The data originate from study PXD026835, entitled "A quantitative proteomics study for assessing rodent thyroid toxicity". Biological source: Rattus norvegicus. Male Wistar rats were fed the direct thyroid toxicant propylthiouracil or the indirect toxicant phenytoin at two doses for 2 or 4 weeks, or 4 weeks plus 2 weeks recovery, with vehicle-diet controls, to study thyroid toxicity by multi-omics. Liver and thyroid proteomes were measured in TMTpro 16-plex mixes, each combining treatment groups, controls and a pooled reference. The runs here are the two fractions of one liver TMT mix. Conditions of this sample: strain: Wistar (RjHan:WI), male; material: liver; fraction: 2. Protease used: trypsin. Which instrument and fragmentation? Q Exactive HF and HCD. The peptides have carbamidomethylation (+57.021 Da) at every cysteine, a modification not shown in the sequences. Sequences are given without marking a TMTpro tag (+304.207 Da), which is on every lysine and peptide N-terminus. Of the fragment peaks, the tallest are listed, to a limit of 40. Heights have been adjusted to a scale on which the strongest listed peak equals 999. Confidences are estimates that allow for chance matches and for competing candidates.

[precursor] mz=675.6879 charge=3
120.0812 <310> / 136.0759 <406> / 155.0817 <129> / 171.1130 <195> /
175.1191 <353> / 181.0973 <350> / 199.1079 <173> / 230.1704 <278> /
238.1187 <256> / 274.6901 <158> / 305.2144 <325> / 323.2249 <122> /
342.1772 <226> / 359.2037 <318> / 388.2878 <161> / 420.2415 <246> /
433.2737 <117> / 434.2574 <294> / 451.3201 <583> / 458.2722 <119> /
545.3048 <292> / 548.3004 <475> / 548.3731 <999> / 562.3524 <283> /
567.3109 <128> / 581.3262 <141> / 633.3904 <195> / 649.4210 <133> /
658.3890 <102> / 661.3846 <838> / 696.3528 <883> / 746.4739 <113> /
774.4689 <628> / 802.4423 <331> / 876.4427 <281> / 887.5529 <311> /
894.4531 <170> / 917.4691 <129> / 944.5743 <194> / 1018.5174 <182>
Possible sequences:
1. EFDPTITDGSLSVPSR (0.99)
Monoisotopic mass: 2024.0387 Da
Error: +1.6 ppm
Bond coverage: 12 of 15
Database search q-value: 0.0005
From protein: Non-muscle caldesmon (Cald1, Q62736)
Protein's organism: Rattus norvegicus
Neutral mass: 2024.042 Da
Order not shown by the fragments: P4-T5, G9-S10, P14-S15
What each peak is: 696.35 (b3); 175.12 (y1); 802.44 (y8); 305.21 (tag ion); 359.20 (y3); 120.08 (immonium F); 434.26 (b1); 545.30 (y5); 876.44 (b5-18); 342.18 (y3-17); 1018.52 (y10); 894.45 (b5); 581.33 (b2); 917.47 (y9); 458.27 (y4); 658.39 (y6)
Probable second peptide in the scan: DQLLLGPTYATPK (3+), giving 451.32 (y1); 548.30 (b2); 548.37 (y2); 649.42 (y3); 661.38 (b3); 774.47 (b4); 887.55 (b5); 944.57 (b6)